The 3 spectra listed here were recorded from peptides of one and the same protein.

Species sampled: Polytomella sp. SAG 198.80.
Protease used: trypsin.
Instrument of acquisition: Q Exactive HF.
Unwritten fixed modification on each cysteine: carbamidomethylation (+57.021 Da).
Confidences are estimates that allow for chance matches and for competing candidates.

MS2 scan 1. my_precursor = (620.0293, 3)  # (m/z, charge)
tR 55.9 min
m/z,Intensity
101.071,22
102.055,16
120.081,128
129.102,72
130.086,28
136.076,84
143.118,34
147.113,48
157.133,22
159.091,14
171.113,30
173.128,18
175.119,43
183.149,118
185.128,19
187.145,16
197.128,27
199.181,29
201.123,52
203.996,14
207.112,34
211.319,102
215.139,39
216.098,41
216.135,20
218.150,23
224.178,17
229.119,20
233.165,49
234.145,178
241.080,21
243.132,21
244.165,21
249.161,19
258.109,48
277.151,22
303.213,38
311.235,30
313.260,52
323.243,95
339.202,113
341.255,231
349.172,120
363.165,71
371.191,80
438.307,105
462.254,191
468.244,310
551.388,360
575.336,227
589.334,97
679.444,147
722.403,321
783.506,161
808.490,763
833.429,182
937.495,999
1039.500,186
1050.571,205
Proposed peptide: KIVPIQELSQFLLDSK
Estimated confidence: 0.99
Marked peaks: 937.495 (y_8), 808.490 (b_7), 551.388 (b_5), 722.403 (y_6), 468.244 (internal-PIQE), 341.255 (b_3), 575.336 (y_5), 1050.571 (y_9), 462.254 (y_4), 833.429 (y_7-NH3), 234.145 (y_2), 679.444 (b_6), 120.081 (immonium F), 349.172 (y_3), 339.202 (internal-PIQ), 438.307 (b_4), 323.243 (b_3-H2O), 371.191 (internal-IQE), 129.102 (y_1-H2O), 363.165 (internal-SQF), 201.123 (internal-LS), 313.260 (a_3), 258.109 (internal-QE), 147.113 (y_1), 216.098 (internal-SQ), 215.139 (internal-EL-CO), 130.086 (y_1-NH3), 197.128 (internal-VP), 101.071 (immonium Q), 243.132 (internal-EL), 229.119 (internal-LD), 216.135 (y_2-H2O), 173.128 (internal-LS-CO), 224.178 (b_2-H2O), 102.055 (immonium E)

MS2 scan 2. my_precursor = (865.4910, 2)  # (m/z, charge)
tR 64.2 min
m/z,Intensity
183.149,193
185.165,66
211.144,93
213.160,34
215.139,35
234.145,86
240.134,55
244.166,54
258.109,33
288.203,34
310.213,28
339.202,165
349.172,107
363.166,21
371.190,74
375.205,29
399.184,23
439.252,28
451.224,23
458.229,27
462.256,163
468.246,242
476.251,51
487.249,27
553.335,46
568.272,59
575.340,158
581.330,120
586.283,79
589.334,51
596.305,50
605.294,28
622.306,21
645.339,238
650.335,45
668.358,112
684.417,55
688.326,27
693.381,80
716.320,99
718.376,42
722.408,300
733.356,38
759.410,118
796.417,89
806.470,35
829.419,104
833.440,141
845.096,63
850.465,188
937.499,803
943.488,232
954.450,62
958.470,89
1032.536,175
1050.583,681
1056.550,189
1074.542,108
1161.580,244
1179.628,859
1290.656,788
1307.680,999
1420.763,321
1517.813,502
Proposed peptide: IVPIQELSQFLLDSK
Estimated confidence: 0.99
Marked peaks: 1307.680 (y_11), 1179.628 (y_10), 937.499 (y_8), 1290.656 (y_11-NH3), 1050.583 (y_9), 1517.813 (y_13), 1420.763 (y_12), 722.408 (y_6), 468.246 (internal-PIQE), 645.339 (y_11-H2O(2+)), 183.149 (internal-PI-CO), 850.465 (y_7), 339.202 (internal-PIQ), 462.256 (y_4), 575.340 (y_5), 833.440 (y_7-NH3), 581.330 (internal-PIQEL), 759.410 (y_13(2+)), 668.358 (internal-PIQELS), 349.172 (y_3), 211.144 (internal-PI), 234.145 (y_2), 371.190 (internal-IQE), 185.165 (a_2), 476.251 (internal-LSQF), 213.160 (b_2), 258.109 (internal-QE), 310.213 (b_3), 363.166 (internal-SQF)

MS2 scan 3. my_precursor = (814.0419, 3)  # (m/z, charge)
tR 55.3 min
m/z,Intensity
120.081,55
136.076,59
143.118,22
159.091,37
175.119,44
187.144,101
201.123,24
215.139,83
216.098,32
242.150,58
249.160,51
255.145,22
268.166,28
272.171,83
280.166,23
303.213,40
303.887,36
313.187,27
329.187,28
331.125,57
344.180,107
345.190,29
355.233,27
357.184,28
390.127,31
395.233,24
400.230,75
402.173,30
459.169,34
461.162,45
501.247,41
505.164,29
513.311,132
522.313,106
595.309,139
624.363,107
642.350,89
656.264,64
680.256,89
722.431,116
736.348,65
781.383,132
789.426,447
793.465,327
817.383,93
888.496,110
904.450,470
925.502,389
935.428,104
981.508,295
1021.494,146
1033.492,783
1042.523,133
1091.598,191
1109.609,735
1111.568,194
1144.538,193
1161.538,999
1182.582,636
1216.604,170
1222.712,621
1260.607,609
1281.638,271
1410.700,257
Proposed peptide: SDQYDAVWSQVQEDFELQPR
Estimated confidence: 0.99
Marked peaks: 1161.538 (y_9), 1033.492 (y_8), 1260.607 (y_10), 904.450 (y_7), 789.426 (y_6), 1144.538 (y_9-NH3), 513.311 (y_4), 642.350 (y_5), 680.256 (b_6), 272.171 (y_2), 400.230 (y_3), 136.076 (immonium Y), 331.125 (b_3), 120.081 (immonium F), 175.119 (y_1), 501.247 (internal-VWSQ), 159.091 (immonium W), 402.173 (internal-WSQ), 255.145 (y_2-NH3)

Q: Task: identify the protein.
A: DUF155 domain-containing protein (PPAR00522_LOCUS354, A0A7S0UN55, Polytomella parva).

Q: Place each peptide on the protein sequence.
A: SDQYDAVWSQVQEDFELQPR (392-411), KIVPIQELSQFLLDSK (418-433), IVPIQELSQFLLDSK (419-433).

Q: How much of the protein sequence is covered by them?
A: 36 of 479 residues covered (8%).